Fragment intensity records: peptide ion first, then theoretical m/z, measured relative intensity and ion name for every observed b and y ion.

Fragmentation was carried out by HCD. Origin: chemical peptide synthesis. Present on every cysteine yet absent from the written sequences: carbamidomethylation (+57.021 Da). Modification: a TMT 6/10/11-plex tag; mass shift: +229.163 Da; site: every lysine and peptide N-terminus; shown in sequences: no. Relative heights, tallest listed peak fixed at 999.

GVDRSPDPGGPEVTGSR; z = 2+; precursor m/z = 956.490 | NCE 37
mass=175.119, height=63 "y1"
mass=262.151, height=10 "y2"
mass=287.192, height=27 "b1"
mass=319.172, height=21 "y3"
mass=386.260, height=27 "b2"
mass=420.220, height=13 "y4"
mass=501.287, height=116 "b3"
mass=519.289, height=57 "y5"
mass=555.791, height=2 "b9++"
mass=584.301, height=4 "b10++"
mass=632.828, height=4 "b11++"
mass=657.388, height=44 "b4"
mass=697.349, height=34 "b12++"
mass=706.350, height=23 "y14++"
mass=744.420, height=15 "b5"
mass=745.384, height=21 "y7"
mass=746.883, height=8 "b13++"
mass=797.407, height=2 "b14++"
mass=802.405, height=29 "y8"
mass=825.918, height=4 "b15++"
mass=841.473, height=13 "b6"
mass=859.427, height=11 "y9"
mass=869.434, height=6 "b16++"
mass=956.480, height=999 "y10"
mass=1071.506, height=4 "y11"
mass=1110.574, height=4 "b9"
mass=1167.596, height=8 "b10"
mass=1168.559, height=11 "y12"
mass=1255.591, height=11 "y13"
mass=1393.691, height=10 "b12"
mass=1737.860, height=4 "b16"

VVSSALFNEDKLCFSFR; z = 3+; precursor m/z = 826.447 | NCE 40
mass=175.119, height=519 "y1"
mass=322.187, height=100 "y2"
mass=329.239, height=999 "b1"
mass=409.219, height=130 "y3"
mass=428.307, height=440 "b2"
mass=515.339, height=250 "b3"
mass=556.288, height=120 "y4"
mass=593.834, height=549 "y7++"
mass=602.371, height=420 "b4"
mass=651.347, height=90 "y8++"
mass=673.408, height=749 "b5"
mass=715.869, height=30 "y9++"
mass=716.318, height=160 "y5"
mass=772.890, height=50 "y10++"
mass=786.492, height=460 "b6"
mass=824.969, height=90 "b11++"
mass=829.403, height=150 "y6"
mass=846.424, height=80 "y11++"
mass=881.511, height=40 "b12++"
mass=902.966, height=40 "y12++"
mass=933.561, height=110 "b7"
mass=938.485, height=40 "y13++"
mass=961.526, height=50 "b13++"
mass=982.001, height=40 "y14++"
mass=1025.517, height=80 "y15++"
mass=1047.604, height=60 "b8"
mass=1075.051, height=90 "y16++"
mass=1078.577, height=10 "b15++"
mass=1152.111, height=70 "b16++"
mass=1176.646, height=40 "b9"
mass=1186.660, height=160 "y7"
mass=1291.673, height=110 "b10"
mass=1301.687, height=60 "y8"
mass=1430.730, height=40 "y9"
mass=1544.773, height=80 "y10"
mass=1691.841, height=70 "y11"
mass=1804.925, height=20 "y12"
mass=1875.963, height=20 "y13"

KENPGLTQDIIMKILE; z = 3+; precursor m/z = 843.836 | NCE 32
mass=358.739, height=74 "b2++"
mass=415.760, height=166 "b3++"
mass=464.287, height=37 "b4++"
mass=492.798, height=240 "b5++"
mass=549.340, height=370 "b6++"
mass=599.863, height=296 "b7++"
mass=663.893, height=204 "b8++"
mass=716.471, height=74 "b2"
mass=721.406, height=999 "b9++"
mass=731.486, height=166 "y4"
mass=777.948, height=462 "b10++"
mass=830.514, height=166 "b3"
mass=834.490, height=314 "b11++"
mass=850.497, height=37 "y13++"
mass=862.527, height=278 "y5"
mass=900.010, height=74 "b12++"
mass=975.611, height=278 "y6"
mass=984.588, height=37 "b5"
mass=1078.639, height=19 "b13++"
mass=1088.695, height=92 "y7"
mass=1097.672, height=74 "b6"
mass=1135.182, height=19 "b14++"
mass=1198.720, height=37 "b7"
mass=1203.722, height=148 "y8"
mass=1331.781, height=74 "y9"
mass=1432.828, height=74 "y10"
mass=1441.805, height=19 "b9"

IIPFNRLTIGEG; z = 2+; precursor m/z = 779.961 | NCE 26
mass=262.103, height=10 "y3"
mass=343.254, height=529 "b1"
mass=375.187, height=30 "y4"
mass=456.338, height=939 "b2"
mass=485.805, height=70 "b6++"
mass=542.347, height=30 "b7++"
mass=592.871, height=90 "b8++"
mass=608.838, height=40 "y11++"
mass=649.413, height=220 "b9++"
mass=677.924, height=80 "b10++"
mass=700.460, height=30 "b4"
mass=742.445, height=779 "b11++"
mass=745.420, height=20 "y7"
mass=814.502, height=40 "b5"
mass=1103.584, height=999 "y10"
mass=1216.668, height=420 "y11"